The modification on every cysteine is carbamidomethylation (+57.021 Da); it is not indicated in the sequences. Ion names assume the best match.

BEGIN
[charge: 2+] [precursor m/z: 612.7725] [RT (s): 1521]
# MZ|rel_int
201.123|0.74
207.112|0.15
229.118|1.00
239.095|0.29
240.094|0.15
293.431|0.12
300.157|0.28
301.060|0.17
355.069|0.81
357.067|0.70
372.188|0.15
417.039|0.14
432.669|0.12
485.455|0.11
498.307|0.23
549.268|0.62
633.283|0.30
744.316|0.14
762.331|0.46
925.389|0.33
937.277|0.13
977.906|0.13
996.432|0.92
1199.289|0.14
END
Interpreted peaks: 229.118 = b2; 996.432 = y8; 201.123 = a2; 762.331 = y6; 925.389 = y7; 633.283 = y5; 300.157 = b3; 372.188 = y3-NH3; 744.316 = y6-H2O
Suggested sequence: VEAYEEDQNK (prob. 90%)
Modified residues: none
Chemical formula: C51H77N13O22
Calculated monoisotopic mass: 1223.5306 Da
Intensity explained: 52%
Bonds covered: 4 of 9
Precursor neutral mass: 1223.530 Da

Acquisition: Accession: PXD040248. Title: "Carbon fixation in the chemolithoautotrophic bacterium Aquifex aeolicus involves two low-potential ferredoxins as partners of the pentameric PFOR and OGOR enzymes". In terms of species, the sample is from Aquifex aeolicus. The sample: strain: VF5; material: cells; medium: SME mineral medium with thiosulfate under H2/CO2; time: late exponential phase; extract: total protein extract (5% SDS), S-Trap digestion. The sample was digested using trypsin. Run on Q Exactive, fragmented with HCD.